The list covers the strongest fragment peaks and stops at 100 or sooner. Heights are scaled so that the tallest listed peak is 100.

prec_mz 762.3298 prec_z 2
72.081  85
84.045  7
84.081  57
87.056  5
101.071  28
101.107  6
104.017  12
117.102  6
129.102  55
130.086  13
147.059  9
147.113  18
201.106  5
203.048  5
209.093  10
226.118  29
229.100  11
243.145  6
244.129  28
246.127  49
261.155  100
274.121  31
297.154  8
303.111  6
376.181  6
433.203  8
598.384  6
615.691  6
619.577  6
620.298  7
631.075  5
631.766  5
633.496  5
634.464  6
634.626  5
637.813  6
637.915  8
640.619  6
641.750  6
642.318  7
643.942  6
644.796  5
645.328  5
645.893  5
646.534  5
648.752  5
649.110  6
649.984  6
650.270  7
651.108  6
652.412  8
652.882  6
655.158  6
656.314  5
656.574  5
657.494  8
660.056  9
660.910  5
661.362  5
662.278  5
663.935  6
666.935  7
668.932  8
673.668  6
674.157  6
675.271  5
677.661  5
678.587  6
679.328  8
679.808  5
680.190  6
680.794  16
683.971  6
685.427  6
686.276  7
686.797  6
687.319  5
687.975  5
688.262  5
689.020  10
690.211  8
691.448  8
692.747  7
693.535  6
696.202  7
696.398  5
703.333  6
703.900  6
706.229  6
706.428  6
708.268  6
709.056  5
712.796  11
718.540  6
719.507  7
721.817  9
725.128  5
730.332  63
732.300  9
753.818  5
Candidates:
  VC[Propionamide]QGEREM[Oxidation]AGDNK (99%)
Molecular formula: C58H98N20O24S2; Theoretical neutral mass: 1522.6504 Da; Mass error: -3.5 ppm; Matched intensity: 53%; Cleavages seen: 6 of 12; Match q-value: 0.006; Protein match: Stress-70 protein, mitochondrial (HSPA9, P38646)
Assignments:
261.155 → y2
72.081 → V immonium
730.332 → p-64^2
84.081 → K-17 immonium
129.102 → y1-18
246.127 → a2
274.121 → b2
101.071 → Q immonium
244.129 → y2-17
147.113 → y1
680.794 → y12-64^2
130.086 → y1-17
712.796 → y12^2
433.203 → y4
84.045 → E-18 immonium
376.181 → y3
101.107 → K immonium
243.145 → y2-18
87.056 → N immonium
753.818 → p-17^2

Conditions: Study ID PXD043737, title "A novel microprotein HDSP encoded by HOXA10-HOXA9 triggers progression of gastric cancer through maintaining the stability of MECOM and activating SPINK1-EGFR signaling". Species: Homo sapiens. enzyme=trypsin. Acquisition details: instrument Q Exactive HF, fragmentation HCD.